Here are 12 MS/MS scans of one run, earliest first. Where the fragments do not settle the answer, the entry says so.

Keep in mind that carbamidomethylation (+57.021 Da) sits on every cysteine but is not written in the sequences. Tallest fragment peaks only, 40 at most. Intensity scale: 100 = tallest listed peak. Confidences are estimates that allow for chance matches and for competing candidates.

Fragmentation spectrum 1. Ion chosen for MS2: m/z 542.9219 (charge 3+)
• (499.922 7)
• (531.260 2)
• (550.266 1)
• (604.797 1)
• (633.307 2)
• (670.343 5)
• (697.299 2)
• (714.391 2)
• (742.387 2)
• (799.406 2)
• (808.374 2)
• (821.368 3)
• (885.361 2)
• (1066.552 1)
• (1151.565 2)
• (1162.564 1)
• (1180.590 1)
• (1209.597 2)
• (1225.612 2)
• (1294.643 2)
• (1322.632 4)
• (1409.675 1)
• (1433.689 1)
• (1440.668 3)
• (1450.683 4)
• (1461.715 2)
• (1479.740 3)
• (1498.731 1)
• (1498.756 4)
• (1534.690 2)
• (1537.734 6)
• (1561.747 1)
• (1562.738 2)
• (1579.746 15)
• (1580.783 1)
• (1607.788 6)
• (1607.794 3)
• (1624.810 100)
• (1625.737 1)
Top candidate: LRNQ(+0.98)TGAGMM(+15.99)DCKK - 40%; or LRN(+0.98)QTGAGMM(+15.99)DCKK - 30%
Measured neutral mass: 1625.744 Da
Interpreted peaks, taking the likeliest candidate: y4 at 550.266 | y5 +M(+15.99) at 697.299 | y7 +GM at 885.361 | b7 at 742.387 | b8 +G at 799.406 | y5-CH4SO at 633.307 | y7-CH4SO at 821.368 | a7 at 714.391

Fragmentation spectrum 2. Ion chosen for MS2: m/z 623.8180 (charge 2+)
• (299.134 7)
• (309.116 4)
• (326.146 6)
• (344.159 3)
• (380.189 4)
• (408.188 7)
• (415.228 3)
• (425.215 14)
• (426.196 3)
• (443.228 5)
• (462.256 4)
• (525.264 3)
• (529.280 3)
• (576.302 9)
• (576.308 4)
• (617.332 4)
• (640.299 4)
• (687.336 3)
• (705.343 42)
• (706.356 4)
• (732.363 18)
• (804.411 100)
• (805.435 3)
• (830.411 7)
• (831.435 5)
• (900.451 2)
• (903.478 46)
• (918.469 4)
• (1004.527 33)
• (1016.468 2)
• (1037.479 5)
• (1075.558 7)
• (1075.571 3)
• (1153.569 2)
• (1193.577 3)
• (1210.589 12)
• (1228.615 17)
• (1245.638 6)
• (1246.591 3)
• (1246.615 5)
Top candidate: GNATVVENQ(+0.98)SVK - 90%
Formula: C51H87N15O21; Bond coverage: 7 of 11; Measured neutral mass: 1245.621 Da
Interpreted peaks: y4 at 462.256 | y5 +N at 576.302 | y6 +E at 705.343 | y7 +V at 804.411 | y8 +V at 903.478 | y9 +T at 1004.527 | y10 +A at 1075.558 | b4 at 344.159 | b5 +V at 443.228 | y6-H2O at 687.336 | y10-H2O++ at 529.280 | b4-H2O at 326.146 | b5-H2O at 425.215 | b5-NH3 at 426.196 | b6-NH3 at 525.264 | a5 at 415.228

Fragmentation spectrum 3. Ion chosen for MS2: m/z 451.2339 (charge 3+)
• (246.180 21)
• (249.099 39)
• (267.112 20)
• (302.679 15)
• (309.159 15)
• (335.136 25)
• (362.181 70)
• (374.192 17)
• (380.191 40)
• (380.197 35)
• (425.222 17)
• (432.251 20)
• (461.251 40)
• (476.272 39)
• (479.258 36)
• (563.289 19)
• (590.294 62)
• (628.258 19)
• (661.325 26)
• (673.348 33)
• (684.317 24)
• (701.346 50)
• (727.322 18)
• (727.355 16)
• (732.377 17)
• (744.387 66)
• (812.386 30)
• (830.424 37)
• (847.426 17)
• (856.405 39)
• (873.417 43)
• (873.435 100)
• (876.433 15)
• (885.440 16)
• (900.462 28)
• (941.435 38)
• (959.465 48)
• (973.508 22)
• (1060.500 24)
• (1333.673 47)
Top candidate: EHLVEAT(-18.01)NTEVK - 85%
Formula: C58H94N16O21; Bond coverage: 7 of 11; Measured neutral mass: 1350.680 Da
Interpreted peaks: y2 +VK at 246.180 | y4 +TE at 476.272 | y6 +T(-18.01)N at 673.348 | y7 +A at 744.387 | y8 +E at 873.435 | b2 +EH at 267.112 | b3 +L at 380.191 | b4 +V at 479.258 | b8 at 876.433 | y7-NH3 at 727.355 | y8-NH3 at 856.405 | b2-H2O at 249.099 | b3-H2O at 362.181 | b4-H2O at 461.251 | b5-H2O at 590.294 | b6-H2O at 661.325 | b9-H2O at 959.465

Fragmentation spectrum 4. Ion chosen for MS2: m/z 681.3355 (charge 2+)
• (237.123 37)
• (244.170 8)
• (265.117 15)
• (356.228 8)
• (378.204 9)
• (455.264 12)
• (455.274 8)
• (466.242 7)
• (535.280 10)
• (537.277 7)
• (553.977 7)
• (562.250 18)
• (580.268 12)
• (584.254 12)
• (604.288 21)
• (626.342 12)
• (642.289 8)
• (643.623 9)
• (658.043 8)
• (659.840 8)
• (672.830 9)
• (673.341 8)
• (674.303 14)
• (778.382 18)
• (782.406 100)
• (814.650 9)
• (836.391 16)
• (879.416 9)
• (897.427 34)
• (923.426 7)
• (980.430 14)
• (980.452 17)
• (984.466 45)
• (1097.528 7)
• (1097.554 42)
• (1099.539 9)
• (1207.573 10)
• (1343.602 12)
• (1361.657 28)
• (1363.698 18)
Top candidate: TYLSDPTQ(+0.98)PNPK - 95%
Formula: C60H92N14O22; Bond coverage: 6 of 11; Measured neutral mass: 1360.656 Da
Interpreted peaks: y2 +PK at 244.170 | y4 +PN at 455.264 | y7 +PTQ(+0.98) at 782.406 | y8 +D at 897.427 | y9 +S at 984.466 | y10 +L at 1097.554 | b2 +TY at 265.117 | b3 +L at 378.204 | b5 +SD at 580.268 | y8-H2O at 879.416 | b5-H2O at 562.250 | a2 at 237.123 | prec-NH3++ at 672.830 | prec at 1361.657

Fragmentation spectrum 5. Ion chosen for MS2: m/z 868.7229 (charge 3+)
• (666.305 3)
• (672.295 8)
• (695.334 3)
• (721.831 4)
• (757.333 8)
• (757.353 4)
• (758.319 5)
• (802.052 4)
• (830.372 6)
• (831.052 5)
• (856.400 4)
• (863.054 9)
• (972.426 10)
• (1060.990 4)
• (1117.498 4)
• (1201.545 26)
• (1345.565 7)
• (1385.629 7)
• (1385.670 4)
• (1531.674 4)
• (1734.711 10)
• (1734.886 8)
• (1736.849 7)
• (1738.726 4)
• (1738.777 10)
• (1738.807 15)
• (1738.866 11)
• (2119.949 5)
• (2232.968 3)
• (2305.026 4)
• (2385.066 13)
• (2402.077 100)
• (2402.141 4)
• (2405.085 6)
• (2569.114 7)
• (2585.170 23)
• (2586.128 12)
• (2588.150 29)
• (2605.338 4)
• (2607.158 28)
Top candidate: NSPANTSTKDLENCVDVSEHQ(+0.98)EK via the M+1 peak - 85%
Formula: C104H167N31O45S; Bond coverage: 8 of 22; Measured neutral mass: 2603.147 Da (M+1 peak)
Interpreted peaks: y8 at 972.426 | y11 +NCV at 1345.565 | y18 at 2119.949 | y19++ +N at 1117.498 | y20 +A at 2305.026 | y21 +P at 2402.077 | y21++ at 1201.545 | y22+++ +S at 830.372 | b7 at 672.295 | y21-NH3 at 2385.066

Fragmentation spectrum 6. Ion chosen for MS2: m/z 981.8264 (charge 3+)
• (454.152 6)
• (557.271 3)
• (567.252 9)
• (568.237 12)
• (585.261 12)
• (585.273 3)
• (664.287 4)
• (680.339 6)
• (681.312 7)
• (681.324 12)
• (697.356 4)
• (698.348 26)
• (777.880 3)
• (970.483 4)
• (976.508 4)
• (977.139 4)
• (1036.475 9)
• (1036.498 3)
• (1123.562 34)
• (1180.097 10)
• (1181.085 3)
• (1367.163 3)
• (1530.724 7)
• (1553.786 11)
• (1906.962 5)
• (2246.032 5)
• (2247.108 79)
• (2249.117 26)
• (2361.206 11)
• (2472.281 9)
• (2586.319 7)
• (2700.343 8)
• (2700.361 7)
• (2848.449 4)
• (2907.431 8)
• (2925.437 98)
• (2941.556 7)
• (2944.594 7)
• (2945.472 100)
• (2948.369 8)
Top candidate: QN(+0.98)NNLIPGIATLYPHKYDIDANNQ(+0.98)SK - 10%; or QNN(+0.98)NLIPGIATLYPHKYDIDANNQ(+0.98)SK - 10%; or QN(+0.98)NNLIPGIATLYPHKYDIDANN(+0.98)QSK - 10%; or QN(+0.98)NNLIPGIATLYPHKYDIDAN(+0.98)NQSK - 5%
Measured neutral mass: 2942.457 Da
Interpreted peaks, taking the likeliest candidate: y13 at 1530.724 | y20++ at 1123.562 | y21++ +I at 1180.097 | y22 +L at 2472.281 | y23 +N at 2586.319 | y24 +N at 2700.361 | b5 at 585.261 | b6 +I at 698.348 | b5-H2O at 567.252 | b5-NH3 at 568.237 | b6-H2O at 680.339 | b6-NH3 at 681.324 | a5 at 557.271

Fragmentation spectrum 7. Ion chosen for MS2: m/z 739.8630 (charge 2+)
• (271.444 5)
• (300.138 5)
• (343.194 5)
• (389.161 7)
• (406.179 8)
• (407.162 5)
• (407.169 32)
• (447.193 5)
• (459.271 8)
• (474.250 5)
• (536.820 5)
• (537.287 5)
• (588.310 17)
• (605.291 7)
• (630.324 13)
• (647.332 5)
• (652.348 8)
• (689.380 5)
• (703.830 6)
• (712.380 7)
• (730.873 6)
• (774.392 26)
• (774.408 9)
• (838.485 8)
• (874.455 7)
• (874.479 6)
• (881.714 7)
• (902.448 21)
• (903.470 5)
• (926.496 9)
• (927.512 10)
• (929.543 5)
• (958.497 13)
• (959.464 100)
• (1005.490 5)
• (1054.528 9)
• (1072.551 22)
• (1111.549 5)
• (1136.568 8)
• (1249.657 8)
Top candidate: GYWIGQWQ(+0.98)AVNR - 95%
Formula: C69H95N19O18; Bond coverage: 6 of 11; Measured neutral mass: 1477.711 Da
Interpreted peaks: y4 at 459.271 | y5 +Q(+0.98) at 588.310 | y6 +W at 774.392 | y7 +Q at 902.448 | y8 +G at 959.464 | y9 +I at 1072.551 | b3 +GYW at 407.169 | b3-H2O at 389.161

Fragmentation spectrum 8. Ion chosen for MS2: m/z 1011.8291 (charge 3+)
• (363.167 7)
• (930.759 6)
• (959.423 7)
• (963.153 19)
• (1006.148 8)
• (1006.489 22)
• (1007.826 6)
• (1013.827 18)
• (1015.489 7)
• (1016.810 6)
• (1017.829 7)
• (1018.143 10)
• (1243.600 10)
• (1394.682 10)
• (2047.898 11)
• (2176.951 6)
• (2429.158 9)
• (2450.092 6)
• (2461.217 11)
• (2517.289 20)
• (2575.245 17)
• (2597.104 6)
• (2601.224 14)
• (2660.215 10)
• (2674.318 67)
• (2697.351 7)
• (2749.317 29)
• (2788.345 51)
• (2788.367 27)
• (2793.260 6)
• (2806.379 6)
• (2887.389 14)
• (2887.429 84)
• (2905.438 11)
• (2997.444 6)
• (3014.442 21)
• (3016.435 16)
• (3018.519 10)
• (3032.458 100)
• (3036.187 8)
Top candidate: unknown
Measured neutral mass: 3032.465 Da

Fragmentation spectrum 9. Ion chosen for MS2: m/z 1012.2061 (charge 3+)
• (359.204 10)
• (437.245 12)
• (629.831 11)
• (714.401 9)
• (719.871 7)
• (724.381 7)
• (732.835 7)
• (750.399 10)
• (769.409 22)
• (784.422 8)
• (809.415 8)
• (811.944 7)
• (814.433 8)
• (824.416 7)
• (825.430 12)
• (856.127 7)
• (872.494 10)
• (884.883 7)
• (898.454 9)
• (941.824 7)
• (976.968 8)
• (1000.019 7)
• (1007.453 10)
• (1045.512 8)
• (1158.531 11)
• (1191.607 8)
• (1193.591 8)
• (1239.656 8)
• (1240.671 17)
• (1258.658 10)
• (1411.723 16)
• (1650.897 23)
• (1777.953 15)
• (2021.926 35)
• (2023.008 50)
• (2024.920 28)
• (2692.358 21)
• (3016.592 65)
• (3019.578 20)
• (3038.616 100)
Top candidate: VLEQSPLDRLQQQIQVGN(+0.98)DWTNKPVK - 35%; or VLEQSPLDRLQQQIQVGNDWTN(+0.98)KPVK - 10%; or VLEQSPLDRLQQQIQ(+0.98)VGNDWTNKPVK - 5%
Measured neutral mass: 3033.596 Da
Interpreted peaks, taking the likeliest candidate: y7 at 872.494 | y11 at 1258.658 | y11++ at 629.831 | y13++ +IQ at 750.399 | y14++ +Q at 814.433 | y21++ at 1239.656 | y24++ +EQS at 1411.723 | b23 at 2692.358

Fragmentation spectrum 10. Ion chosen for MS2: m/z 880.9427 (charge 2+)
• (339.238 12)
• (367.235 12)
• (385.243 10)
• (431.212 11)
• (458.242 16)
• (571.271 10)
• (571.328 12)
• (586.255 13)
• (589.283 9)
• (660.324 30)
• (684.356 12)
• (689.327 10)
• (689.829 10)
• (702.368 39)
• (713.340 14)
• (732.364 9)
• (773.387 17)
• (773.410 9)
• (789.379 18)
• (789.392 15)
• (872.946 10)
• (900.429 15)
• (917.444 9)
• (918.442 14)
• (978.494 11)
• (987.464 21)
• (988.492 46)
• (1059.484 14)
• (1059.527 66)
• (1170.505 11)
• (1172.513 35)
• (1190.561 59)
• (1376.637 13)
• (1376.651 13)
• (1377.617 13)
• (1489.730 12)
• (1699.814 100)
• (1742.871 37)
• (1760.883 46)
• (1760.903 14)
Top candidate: IGTLWMAAQQ(+0.98)WQQAK - 35%; or IGTLWMAAQQWQQ(+0.98)AK - 30%; or IGTLWMAAQQWQ(+0.98)QAK - 30%
Measured neutral mass: 1759.871 Da
Interpreted peaks, taking the likeliest candidate: y6 at 789.392 | y7 +Q at 917.444 | y8 +A at 988.492 | y9 +A at 1059.527 | y10 +M at 1190.561 | y11 +W at 1376.637 | y12 +L at 1489.730 | b4 at 385.243 | b5 +W at 571.328 | b6 +M at 702.368 | b7 +A at 773.410 | y7-NH3 at 900.429 | b4-H2O at 367.235 | b6-H2O at 684.356 | prec at 1760.883 | internal-LWM at 431.212 | internal-GTLW at 458.242

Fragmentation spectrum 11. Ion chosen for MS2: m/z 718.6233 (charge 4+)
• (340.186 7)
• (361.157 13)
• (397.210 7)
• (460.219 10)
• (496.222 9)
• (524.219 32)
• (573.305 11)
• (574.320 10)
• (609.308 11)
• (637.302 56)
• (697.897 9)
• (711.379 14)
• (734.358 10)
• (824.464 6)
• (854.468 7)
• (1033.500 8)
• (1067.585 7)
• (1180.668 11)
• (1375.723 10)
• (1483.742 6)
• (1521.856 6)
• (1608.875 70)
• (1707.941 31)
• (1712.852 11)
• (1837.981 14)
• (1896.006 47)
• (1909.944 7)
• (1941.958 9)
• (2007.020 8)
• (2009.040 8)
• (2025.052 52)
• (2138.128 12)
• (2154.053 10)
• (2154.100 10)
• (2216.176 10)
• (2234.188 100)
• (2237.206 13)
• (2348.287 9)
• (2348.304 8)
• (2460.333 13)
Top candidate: M(+15.99)VNYIPIEGMVSQNVLN(+0.98)KIHNIQ(+0.98)AK - 50%; or M(+15.99)VNYIPIEGMVSQNVLN(+0.98)KIHN(+0.98)IQAK - 45%
Measured neutral mass: 2870.464 Da
Interpreted peaks, taking the likeliest candidate: y5 at 574.320 | y6 +H at 711.379 | y7 +I at 824.464 | y9 +N(+0.98)K at 1067.585 | y10 +L at 1180.668 | y13 +QNV at 1521.856 | y14 +S at 1608.875 | y15 +V at 1707.941 | y15++ at 854.468 | y17 +GM at 1896.006 | y18 +E at 2025.052 | y19 +I at 2138.128 | y21 +IP at 2348.287 | b3 +M(+15.99)VN at 361.157 | b4 +Y at 524.219 | b5 +I at 637.302 | b6 +P at 734.358 | b9 +IEG at 1033.500 | y18-H2O at 2007.020 | b4-CH4SO at 460.219 | b5-CH4SO at 573.305 | a4 at 496.222 | a5 at 609.308 | internal-PIE at 340.186 | internal-PIEG at 397.210

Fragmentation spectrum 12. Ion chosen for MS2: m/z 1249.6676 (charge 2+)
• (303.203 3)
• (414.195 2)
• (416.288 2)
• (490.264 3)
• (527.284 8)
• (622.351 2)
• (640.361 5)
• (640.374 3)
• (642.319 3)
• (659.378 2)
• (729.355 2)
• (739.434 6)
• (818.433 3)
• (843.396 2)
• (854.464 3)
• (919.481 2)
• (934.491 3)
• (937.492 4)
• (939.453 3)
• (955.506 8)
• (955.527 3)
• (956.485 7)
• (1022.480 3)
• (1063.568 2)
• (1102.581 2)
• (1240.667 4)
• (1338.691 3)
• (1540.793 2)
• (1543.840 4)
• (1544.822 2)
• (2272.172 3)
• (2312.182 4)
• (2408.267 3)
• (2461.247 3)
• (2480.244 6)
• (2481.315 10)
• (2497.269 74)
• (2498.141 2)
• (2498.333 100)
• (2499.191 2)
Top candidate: LINAN(+0.98)IVDTPLETAITQTVNGTAK - 55%; or LIN(+0.98)ANIVDTPLETAITQTVNGTAK - 35%
Measured neutral mass: 2497.321 Da
Interpreted peaks, taking the likeliest candidate: y5 at 490.264 | y8 +QTV at 818.433 | y9 +T at 919.481 | y15 at 1543.840 | y22 at 2272.172 | b5 at 527.284 | b6 +I at 640.361 | b7 +V at 739.434 | b8 +D at 854.464 | b9 +T at 955.506 | b6-H2O at 622.351 | b9-H2O at 937.492 | prec-H2O++ at 1240.667 | prec at 2498.333

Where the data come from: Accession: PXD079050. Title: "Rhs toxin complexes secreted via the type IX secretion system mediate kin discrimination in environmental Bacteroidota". Sampled organism(s): Chryseobacterium nematophagum. The study asks how Rhs toxin complexes (RtnA, RtnB, RtnC) of Chryseobacterium nematophagum are secreted and whether secretion depends on the type IX secretion system. Culture supernatant proteins (secretomes) from wild type and a T9SS mutant were compared by label-free proteomics, three replicates each. Experimental condition: material: culture supernatant (secreted proteins); genotype: wild type; time: overnight culture; extract: TCA precipitation. Proteolysis was carried out with trypsin. Instrument: timsTOF HT.